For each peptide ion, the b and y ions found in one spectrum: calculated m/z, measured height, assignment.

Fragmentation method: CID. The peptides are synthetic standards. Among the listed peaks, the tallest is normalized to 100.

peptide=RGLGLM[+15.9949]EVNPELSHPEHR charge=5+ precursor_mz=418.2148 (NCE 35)
[
  164.111 1 <b3++>
  175.119 2 <y1>
  180.096 1 <y4+++>
  192.621 1 <b4++>
  214.130 2 <b2>
  221.114 1 <y3++>
  249.163 4 <b5++>
  254.793 1 <y6+++>
  269.640 3 <y4++>
  292.488 1 <y7+++>
  312.178 2 <y2>
  322.681 21 <b6++>
  327.214 3 <b3>
  338.170 5 <y5++>
  367.853 100 <y9+++>
  381.686 9 <y6++>
  384.235 21 <b4>
  387.202 5 <b7++>
  405.867 23 <y10+++>
  436.737 9 <b8++>
  438.228 67 <y7++>
  438.890 30 <y11+++>
  441.220 1 <y3>
  481.904 16 <y12+++>
  493.758 48 <b9++>
  497.319 18 <b5>
  502.749 5 <y8++>
  517.265 2 <b14+++>
  530.916 65 <y13+++>
  538.273 1 <y4>
  542.284 8 <b10++>
  551.275 15 <y9++>
  568.611 1 <y14+++>
  587.618 1 <y15+++>
  592.630 1 <b16+++>
  606.806 2 <b11++>
  608.297 3 <y10++>
  625.312 1 <y16+++>
  638.316 1 <b17+++>
  644.320 2 <y17+++>
  644.355 2 <b6>
  657.831 1 <y11++>
  663.348 1 <b12++>
  675.332 1 <y5>
  706.864 1 <b13++>
  722.352 1 <y12++>
  762.364 1 <y6>
  773.397 4 <b7>
  775.393 1 <b14++>
  852.412 1 <y14++>
  872.466 1 <b8>
  875.448 1 <y7>
  888.441 1 <b16++>
  937.465 1 <y16++>
  986.509 1 <b9>
]

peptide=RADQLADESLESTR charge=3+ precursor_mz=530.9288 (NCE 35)
[
  172.090 1 <b3++>
  175.119 3 <y1>
  182.103 1 <y3++>
  228.146 1 <b2>
  236.119 1 <b4++>
  246.624 1 <y4++>
  276.167 11 <y2>
  292.661 5 <b5++>
  303.166 6 <y5++>
  328.180 17 <b6++>
  343.172 1 <b3>
  346.682 6 <y6++>
  363.199 38 <y3>
  385.693 9 <b7++>
  411.204 4 <y7++>
  450.215 25 <b8++>
  468.717 9 <y8++>
  471.231 14 <b4>
  492.241 100 <y4>
  493.731 50 <b9++>
  504.236 4 <y9++>
  550.273 31 <b10++>
  560.778 1 <y10++>
  584.315 18 <b5>
  605.325 31 <y5>
  614.794 48 <b11++>
  655.352 18 <b6>
  658.310 17 <b12++>
  682.320 1 <y12++>
  692.357 25 <y6>
  708.834 7 <b13++>
  717.839 1 <y13++>
  770.379 8 <b7>
  821.400 5 <y7>
  899.422 7 <b8>
  936.427 10 <y8>
  986.454 9 <b9>
  1007.464 2 <y9>
  1099.538 1 <b10>
  1228.580 1 <b11>
]

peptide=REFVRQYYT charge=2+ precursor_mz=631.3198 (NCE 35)
[
  283.129 16 <y2>
  286.151 18 <b2>
  344.698 43 <b5++>
  408.727 34 <b6++>
  415.214 5 <y6++>
  433.219 14 <b3>
  446.192 1 <y3>
  490.259 57 <b7++>
  532.288 42 <b4>
  553.269 1 <y8++>
  571.791 100 <b8++>
  574.251 6 <y4>
  688.389 29 <b5>
  730.352 10 <y5>
  816.448 1 <b6>
  829.420 14 <y6>
  976.489 50 <y7>
  979.511 3 <b7>
  1105.531 40 <y8>
  1142.574 3 <b8>
]

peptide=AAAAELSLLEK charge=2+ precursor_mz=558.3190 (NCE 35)
[
  214.119 21 <b3>
  276.155 36 <y2>
  285.156 25 <b4>
  295.181 1 <y5++>
  389.239 42 <y3>
  414.198 37 <b5>
  416.245 6 <y7++>
  487.282 32 <y9++>
  502.324 47 <y4>
  522.800 4 <y10++>
  527.282 74 <b6>
  589.356 100 <y5>
  614.314 25 <b7>
  702.440 82 <y6>
  727.398 26 <b8>
  831.482 83 <y7>
  840.483 48 <b9>
  902.519 44 <y8>
  969.525 33 <b10>
  973.556 61 <y9>
  1044.594 1 <y10>
]

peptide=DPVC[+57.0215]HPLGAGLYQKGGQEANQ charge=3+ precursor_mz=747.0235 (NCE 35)
[
  261.119 20 <y2>
  312.155 3 <b3>
  332.156 11 <y3>
  353.652 1 <b6++>
  410.195 1 <b7++>
  416.201 1 <y8++>
  438.705 1 <b8++>
  461.199 12 <y4>
  472.186 9 <b4>
  474.224 6 <b9++>
  480.231 8 <y9++>
  502.735 7 <b10++>
  559.277 61 <b11++>
  561.762 21 <y10++>
  589.258 6 <y5>
  609.245 9 <b5>
  618.304 3 <y11++>
  640.808 73 <b12++>
  646.279 6 <y6>
  646.815 6 <y12++>
  682.334 5 <y13++>
  703.301 75 <y7>
  704.838 100 <b13++>
  706.298 9 <b6>
  710.844 6 <y14++>
  767.386 1 <y15++>
  768.885 87 <b14++>
  797.396 16 <b15++>
  819.382 7 <b7>
  825.906 26 <b16++>
  831.396 27 <y8>
  876.403 7 <b8>
  884.442 6 <y17++>
  947.440 11 <b9>
  959.454 19 <y9>
  1004.462 7 <b10>
  1013.992 2 <y19++>
  1062.518 1 <y20++>
  1117.546 28 <b11>
  1122.517 12 <y10>
  1235.601 1 <y11>
  1280.609 10 <b12>
  1292.623 1 <y12>
  1408.668 7 <b13>
  1650.806 1 <b16>
]

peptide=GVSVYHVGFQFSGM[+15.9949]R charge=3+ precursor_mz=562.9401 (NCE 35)
[
  175.119 2 <y1>
  190.092 1 <y3++>
  233.608 1 <y4++>
  244.129 1 <b3>
  307.142 2 <y5++>
  322.154 1 <y2>
  322.164 1 <b6++>
  343.198 1 <b4>
  371.171 2 <y6++>
  379.176 7 <y3>
  400.208 1 <b8++>
  444.705 2 <y7++>
  466.208 8 <y4>
  473.216 6 <y8++>
  473.743 2 <b9++>
  506.261 3 <b5>
  537.772 8 <b10++>
  591.280 3 <y10++>
  611.306 4 <b11++>
  613.276 10 <y5>
  643.320 2 <b6>
  654.822 4 <b12++>
  672.811 31 <y11++>
  683.333 3 <b13++>
  722.346 11 <y12++>
  741.335 2 <y6>
  742.388 3 <b7>
  756.851 5 <b14++>
  765.862 100 <y13++>
  799.410 2 <b8>
  815.396 1 <y14++>
  888.403 1 <y7>
  945.425 1 <y8>
  946.478 1 <b9>
  1044.493 1 <y9>
  1074.537 1 <b10>
  1181.552 1 <y10>
]